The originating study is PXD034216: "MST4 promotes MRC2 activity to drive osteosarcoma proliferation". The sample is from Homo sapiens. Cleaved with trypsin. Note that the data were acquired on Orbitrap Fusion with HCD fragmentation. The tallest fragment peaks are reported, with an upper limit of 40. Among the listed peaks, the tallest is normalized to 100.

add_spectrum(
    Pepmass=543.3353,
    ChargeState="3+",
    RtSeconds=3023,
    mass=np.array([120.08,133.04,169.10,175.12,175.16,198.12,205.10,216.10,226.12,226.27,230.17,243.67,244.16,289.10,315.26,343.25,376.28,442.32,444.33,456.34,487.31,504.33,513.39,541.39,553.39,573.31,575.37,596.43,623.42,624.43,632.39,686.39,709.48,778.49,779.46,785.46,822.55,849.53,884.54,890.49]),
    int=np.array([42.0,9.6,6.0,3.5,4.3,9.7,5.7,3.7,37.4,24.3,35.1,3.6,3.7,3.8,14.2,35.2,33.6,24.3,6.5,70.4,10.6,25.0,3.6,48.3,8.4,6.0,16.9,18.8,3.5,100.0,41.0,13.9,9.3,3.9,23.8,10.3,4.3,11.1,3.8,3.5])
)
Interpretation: [TMT6plex]-ILPAPQFGAQK[TMT6plex]
How sure: 99%
Chemical formula: C71[13C]8H128N16[15N]2O18 | Theoretical neutral mass: 1626.9863 Da | Precursor mass error: -1.4 ppm | Intensity explained: 74% | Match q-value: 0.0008 | Source protein: BCAS3 microtubule associated cell migration factor (BCAS3, Q9H6U6) | Position in protein: 128-138 | Neutral mass: 1626.984 Da | Order not fixed by the main ion series: P5-Q6
Peak annotations: y1+ +K[TMT6plex] at 376.28; y2+ +Q at 504.33; y3+ +A at 575.37; y4+ +G at 632.39; y5+ +F at 779.46; b1+ +[TMT6plex]-I at 343.25; b2+ +L at 456.34; b3+ +P at 553.39; b4+ +A at 624.43; b6+ +PQ at 849.53; y2-NH3+ at 487.31; y2-NH3++ at 244.16; y6-NH3+ at 890.49; a1+ at 315.26; a4+ at 596.43; internal-PA at 169.10; internal-PQ-CO at 198.12; internal-FG at 205.10; internal-PQ at 226.12; F immonium at 120.08; cleaved tag at 230.17